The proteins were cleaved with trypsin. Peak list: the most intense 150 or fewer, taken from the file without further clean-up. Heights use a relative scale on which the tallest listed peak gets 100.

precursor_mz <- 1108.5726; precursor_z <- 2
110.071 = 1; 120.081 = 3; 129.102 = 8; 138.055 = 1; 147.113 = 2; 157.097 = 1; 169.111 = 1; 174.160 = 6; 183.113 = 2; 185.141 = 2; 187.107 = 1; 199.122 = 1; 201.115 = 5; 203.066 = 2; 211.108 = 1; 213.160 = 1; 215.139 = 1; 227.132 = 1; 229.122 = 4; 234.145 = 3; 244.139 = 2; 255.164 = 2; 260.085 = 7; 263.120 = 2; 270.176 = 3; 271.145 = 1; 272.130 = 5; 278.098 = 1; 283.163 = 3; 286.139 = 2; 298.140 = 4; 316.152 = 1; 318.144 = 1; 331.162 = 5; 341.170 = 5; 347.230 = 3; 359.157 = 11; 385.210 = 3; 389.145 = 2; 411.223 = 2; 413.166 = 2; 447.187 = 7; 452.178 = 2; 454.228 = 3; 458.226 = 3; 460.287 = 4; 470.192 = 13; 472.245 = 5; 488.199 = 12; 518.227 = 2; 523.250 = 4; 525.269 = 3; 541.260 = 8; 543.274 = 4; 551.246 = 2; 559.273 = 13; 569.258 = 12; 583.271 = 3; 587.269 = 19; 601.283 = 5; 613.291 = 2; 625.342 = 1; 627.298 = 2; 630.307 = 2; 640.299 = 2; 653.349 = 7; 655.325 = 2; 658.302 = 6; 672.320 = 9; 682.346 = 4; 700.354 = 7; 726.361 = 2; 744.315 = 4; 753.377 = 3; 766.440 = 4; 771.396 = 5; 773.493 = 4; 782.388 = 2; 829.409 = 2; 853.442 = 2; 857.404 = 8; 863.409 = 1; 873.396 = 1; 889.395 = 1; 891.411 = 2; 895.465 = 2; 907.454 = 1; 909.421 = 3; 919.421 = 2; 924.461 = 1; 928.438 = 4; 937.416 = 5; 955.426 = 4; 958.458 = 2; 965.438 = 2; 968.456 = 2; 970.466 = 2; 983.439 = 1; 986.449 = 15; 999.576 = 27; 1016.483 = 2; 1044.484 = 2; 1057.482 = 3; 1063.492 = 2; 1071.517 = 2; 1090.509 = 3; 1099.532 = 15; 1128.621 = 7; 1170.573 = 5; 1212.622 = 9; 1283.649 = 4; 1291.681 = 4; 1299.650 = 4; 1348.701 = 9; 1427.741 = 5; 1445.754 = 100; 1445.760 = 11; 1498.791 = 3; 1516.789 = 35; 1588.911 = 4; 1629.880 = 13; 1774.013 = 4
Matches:
  EVSDGVIAPGYEPEALEILSK (99%)
PTMs: none
Formula: C99H158N22O35
Calculated mass: 2215.1260 Da
Precursor mass error: +2.1 ppm
Bonds covered: 13 of 20
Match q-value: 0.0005
Neutral mass: 2215.131 Da
Interpreted peaks: 129.102 (y1-18); 147.113 (y1); 157.097 (int. GV); 187.107 (int. VS); 203.066 (int. SD); 211.108 (b2-18); 213.160 (int. VI); 229.122 (b2); 234.145 (y2); 298.140 (b3-18); 316.152 (b3); 318.144 (int. PGY); 347.230 (y3); 359.157 (int. VSDG); 385.210 (int. DGVI); 411.223 (int. PEAL); 413.166 (b4-18); 447.187 (int. PGYE); 470.192 (b5-18); 488.199 (b5); 559.273 (a6); 569.258 (b6-18); 587.269 (b6); 653.349 (int. PEALEI); 682.346 (b7-18); 700.354 (b7); 753.377 (b8-18); 771.396 (b8); 907.454 (b10-18); 999.576 (y9); 1128.621 (y10); 1291.681 (y11); 1348.701 (y12); 1427.741 (y13-18); 1445.754 (y13); 1498.791 (y14-18); 1516.789 (y14); 1629.880 (y15)